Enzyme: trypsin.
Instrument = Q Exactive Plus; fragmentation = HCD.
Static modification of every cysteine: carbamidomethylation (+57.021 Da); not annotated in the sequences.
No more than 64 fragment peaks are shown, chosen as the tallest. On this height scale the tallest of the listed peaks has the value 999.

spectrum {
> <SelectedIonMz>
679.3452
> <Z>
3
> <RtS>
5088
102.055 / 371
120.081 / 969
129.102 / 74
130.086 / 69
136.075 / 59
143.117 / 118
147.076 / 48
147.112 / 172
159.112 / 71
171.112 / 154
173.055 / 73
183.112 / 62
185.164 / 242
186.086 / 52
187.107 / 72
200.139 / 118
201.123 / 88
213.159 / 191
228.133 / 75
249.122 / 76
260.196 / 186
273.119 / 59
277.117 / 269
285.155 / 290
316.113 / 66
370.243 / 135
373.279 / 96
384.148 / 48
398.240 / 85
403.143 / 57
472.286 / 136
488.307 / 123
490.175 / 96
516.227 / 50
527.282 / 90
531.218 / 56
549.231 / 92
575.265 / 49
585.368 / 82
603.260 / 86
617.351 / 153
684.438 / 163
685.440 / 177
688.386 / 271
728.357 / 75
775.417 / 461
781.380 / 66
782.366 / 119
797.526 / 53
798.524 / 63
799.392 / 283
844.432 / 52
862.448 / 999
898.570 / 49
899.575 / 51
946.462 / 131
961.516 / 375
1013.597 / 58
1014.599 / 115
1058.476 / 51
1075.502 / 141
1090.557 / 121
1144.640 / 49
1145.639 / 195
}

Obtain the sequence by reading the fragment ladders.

The precursor, m/z 679.3452 with charge state 3+, has neutral mass 2035.014 Da.

y series from the C-terminal end, starting value H2O + H+ (19.018):
y1 147.112: +128.094 = K
y2 260.196: +113.084 = L/I
y3 373.279: +113.083 = L/I
y4 488.307: +115.028 = D
y5 617.351: +129.044 = E
y6 688.386: +71.035 = A
y7 775.417: +87.031 = S
y8 862.448: +87.031 = S
y9 961.516: +99.068 = V
y10 1090.557: +129.041 = E
Last y -> MH+ (whole peptide): 945.46 = a stretch of undetermined residues

b-ion ladder, read starting at the N-terminus, from a single proton (1.007):
b2 171.112: +170.105 = a gap, perhaps A + V, or G + L/I
b3 285.155: +114.043 = N
b4 398.240: +113.085 = L/I
b5 527.282: +129.042 = E
b ion 728.357: +201.075 = a gap, perhaps N + S
b ion 799.392: +71.035 = A
b ion 946.462: +147.070 = F
b ion 1075.502: +129.040 = E

So far the sequence reads [170.105 Da]NLE[201.075 Da]AFEVSSAEDLLK, with masses in place of the unread parts. Read L as L or I.

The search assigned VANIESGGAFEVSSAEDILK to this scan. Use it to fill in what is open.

- VA: calculated 170.106, observed 170.105
- SGG: calculated 201.075, observed 201.075
Calculated mass 2035.011 Da; observed 2035.014 Da.

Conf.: 0.99
Fragment ions:
147.112: y1+
260.196: y2+
373.279: y3+
488.307: y4+
617.351: y5+
688.386: y6+
775.417: y7+
862.448: y8+
961.516: y9+
1090.557: y10+
171.112: b2+
285.155: b3+
398.240: b4+
527.282: b5+
728.357: b8+
799.392: b9+
946.462: b10+
1075.502: b11+
129.102: y1-H2O+
130.086: y1-NH3+
844.432: y8-H2O+
781.380: b9-H2O+
782.366: b9-NH3+
1058.476: b11-NH3+
143.117: a2+
370.243: a4+
159.112: int. VS-CO
186.086: int. AN
187.107: int. VS
200.139: int. NI-CO
228.133: int. NI
249.122: int. FE-CO
273.119: int. SGGA
277.117: int. FE
316.113: int. AED
403.143: int. SAED
102.055: imm(E)
120.081: imm(F)